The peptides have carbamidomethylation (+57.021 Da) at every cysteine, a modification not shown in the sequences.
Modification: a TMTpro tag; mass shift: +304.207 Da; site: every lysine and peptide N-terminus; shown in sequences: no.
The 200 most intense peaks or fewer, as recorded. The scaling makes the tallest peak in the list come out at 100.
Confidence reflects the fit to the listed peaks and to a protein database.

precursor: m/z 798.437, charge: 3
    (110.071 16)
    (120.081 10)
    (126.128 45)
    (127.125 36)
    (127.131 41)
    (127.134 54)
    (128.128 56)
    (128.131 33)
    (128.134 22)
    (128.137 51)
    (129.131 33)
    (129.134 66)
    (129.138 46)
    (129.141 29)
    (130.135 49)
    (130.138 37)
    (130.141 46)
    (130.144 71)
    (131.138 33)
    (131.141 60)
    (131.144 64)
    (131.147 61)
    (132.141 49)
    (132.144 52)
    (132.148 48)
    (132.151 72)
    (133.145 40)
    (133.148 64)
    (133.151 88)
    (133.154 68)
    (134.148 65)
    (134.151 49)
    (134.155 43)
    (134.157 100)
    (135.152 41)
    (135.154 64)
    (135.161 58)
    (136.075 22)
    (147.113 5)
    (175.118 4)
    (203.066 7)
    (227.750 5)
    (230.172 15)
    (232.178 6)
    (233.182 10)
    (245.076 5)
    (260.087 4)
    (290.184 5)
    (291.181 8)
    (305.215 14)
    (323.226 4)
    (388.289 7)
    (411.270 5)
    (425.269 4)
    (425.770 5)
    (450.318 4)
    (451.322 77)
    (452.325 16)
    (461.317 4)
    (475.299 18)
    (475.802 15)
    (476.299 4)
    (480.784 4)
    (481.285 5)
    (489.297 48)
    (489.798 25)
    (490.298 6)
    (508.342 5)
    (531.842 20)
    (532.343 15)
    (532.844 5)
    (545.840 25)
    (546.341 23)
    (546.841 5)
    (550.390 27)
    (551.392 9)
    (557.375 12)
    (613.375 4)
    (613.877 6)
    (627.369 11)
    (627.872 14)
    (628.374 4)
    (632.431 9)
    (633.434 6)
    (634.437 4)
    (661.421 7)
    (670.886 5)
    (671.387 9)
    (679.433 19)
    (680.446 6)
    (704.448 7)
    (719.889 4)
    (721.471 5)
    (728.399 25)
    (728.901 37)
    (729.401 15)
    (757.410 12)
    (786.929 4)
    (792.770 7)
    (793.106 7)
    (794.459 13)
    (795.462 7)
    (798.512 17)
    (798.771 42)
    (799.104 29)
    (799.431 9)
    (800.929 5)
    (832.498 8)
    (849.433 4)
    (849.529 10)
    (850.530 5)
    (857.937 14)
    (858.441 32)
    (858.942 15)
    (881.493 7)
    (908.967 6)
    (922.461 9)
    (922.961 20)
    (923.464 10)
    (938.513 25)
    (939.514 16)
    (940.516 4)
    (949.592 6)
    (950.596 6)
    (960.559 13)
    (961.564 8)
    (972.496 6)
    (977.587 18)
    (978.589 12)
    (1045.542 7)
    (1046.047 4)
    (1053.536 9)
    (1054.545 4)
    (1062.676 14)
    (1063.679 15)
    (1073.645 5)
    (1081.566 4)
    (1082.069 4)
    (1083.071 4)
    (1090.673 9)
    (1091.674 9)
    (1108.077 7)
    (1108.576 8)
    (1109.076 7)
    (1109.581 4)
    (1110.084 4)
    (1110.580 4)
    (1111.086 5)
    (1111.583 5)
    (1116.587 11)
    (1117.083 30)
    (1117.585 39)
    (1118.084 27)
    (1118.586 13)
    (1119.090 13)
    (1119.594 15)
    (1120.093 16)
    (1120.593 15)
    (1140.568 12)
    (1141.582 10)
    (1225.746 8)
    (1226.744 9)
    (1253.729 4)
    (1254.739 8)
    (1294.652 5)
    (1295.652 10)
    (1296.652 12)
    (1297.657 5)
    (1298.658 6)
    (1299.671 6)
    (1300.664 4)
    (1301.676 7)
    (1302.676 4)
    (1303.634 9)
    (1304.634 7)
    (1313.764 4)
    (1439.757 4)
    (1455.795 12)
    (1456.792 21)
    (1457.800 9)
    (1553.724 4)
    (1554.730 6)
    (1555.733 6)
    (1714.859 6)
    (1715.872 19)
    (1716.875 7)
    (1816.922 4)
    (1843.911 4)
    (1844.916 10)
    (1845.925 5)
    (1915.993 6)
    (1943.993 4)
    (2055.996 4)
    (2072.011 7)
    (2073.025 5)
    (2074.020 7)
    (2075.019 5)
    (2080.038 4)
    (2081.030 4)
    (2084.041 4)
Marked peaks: 120.081 -> imm F, 126.128 -> tag reporter, 127.125 -> tag reporter, 127.131 -> tag reporter, 127.134 -> tag reporter, 128.128 -> tag reporter, 128.131 -> tag reporter, 128.134 -> tag reporter, 128.137 -> tag reporter, 129.131 -> tag reporter, 129.134 -> tag reporter, 129.138 -> tag reporter, 129.141 -> tag reporter, 130.135 -> tag reporter, 130.138 -> tag reporter, 130.141 -> tag reporter, 130.144 -> tag reporter, 131.138 -> tag reporter, 131.141 -> tag reporter, 131.144 -> tag reporter, 131.147 -> tag reporter, 132.141 -> tag reporter, 132.144 -> tag reporter, 132.148 -> tag reporter, 132.151 -> tag reporter, 133.145 -> tag reporter, 133.148 -> tag reporter, 133.151 -> tag reporter, 133.154 -> tag reporter, 134.148 -> tag reporter, 134.151 -> tag reporter, 134.155 -> tag reporter, 134.157 -> tag reporter, 135.152 -> tag reporter, 135.154 -> tag reporter, 135.161 -> tag reporter, 136.075 -> imm Y, 203.066 -> internal SD, 245.076 -> internal DE, 260.087 -> internal SDG, 305.215 -> cleaved tag, 425.269 -> b4^2+, 425.770 -> b4^2+ isotope, 451.322 -> y1, 452.325 -> y1 isotope, 461.317 -> b1, 480.784 -> b5-17^2+, 481.285 -> b5-17^2+ isotope, 489.297 -> b5^2+, 489.798 -> b5^2+ isotope, 490.298 -> b5^2+ 2nd isotope, 545.840 -> b6^2+, 546.341 -> b6^2+ isotope, 546.841 -> b6^2+ 2nd isotope, 550.390 -> y2, 551.392 -> y2 isotope, 557.375 -> b2-17, 627.369 -> b7^2+, 627.872 -> b7^2+ isotope, 628.374 -> b7^2+ 2nd isotope, 661.421 -> y3-18, 670.886 -> b8^2+, 679.433 -> y3, 704.448 -> b3-17, 719.889 -> b9-17^2+, 721.471 -> b3, 728.399 -> b9^2+, 728.901 -> b9^2+ isotope, 729.401 -> b9^2+ 2nd isotope, 792.770 -> p-17^3+, 793.106 -> p-17^3+ isotope, 794.459 -> y4, 795.462 -> y4 isotope, 832.498 -> b4-17, 849.433 -> b12-17^2+, 849.529 -> b4, 850.530 -> b4 isotope, 857.937 -> b12^2+, 881.493 -> y5, 922.461 -> b13^2+, 938.513 -> y6, 939.514 -> y6 isotope, 940.516 -> y6 2nd isotope, 949.592 -> a5, 950.596 -> a5 isotope, 960.559 -> b5-17, 961.564 -> b5-17 isotope, 977.587 -> b5, 978.589 -> b5 isotope, 1053.536 -> y7, 1054.545 -> y7 isotope, 1062.676 -> a6, 1063.679 -> a6 isotope, 1073.645 -> b6-17, 1090.673 -> b6, 1091.674 -> b6 isotope, 1140.568 -> y8, 1225.746 -> a7, 1226.744 -> a7 isotope, 1253.729 -> b7, 1303.634 -> y9, 1304.634 -> y9 isotope, 1455.795 -> b9, 1456.792 -> b9 isotope, 1457.800 -> b9 2nd isotope, 1714.859 -> b12, 1843.911 -> b13
Likeliest peptide: RLFQQIYSDGSDEVK
Posterior probability: 99%
Competing matches: none in contention
Elemental formula: C94[13C]14H171N23[15N]4O33
Bonds covered: 13 of 14
From protein: Protein SGT1 homolog (SUGT1, Q9Y2Z0)
Residues: 311-325
Organism: Homo sapiens
Observed mass: 2392.289 Da
Termini: one end was not made by the enzyme

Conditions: Species of origin: Homo sapiens. Experimental condition: material: cells. Enzyme used for proteolysis: trypsin. Which fragmentation method? HCD.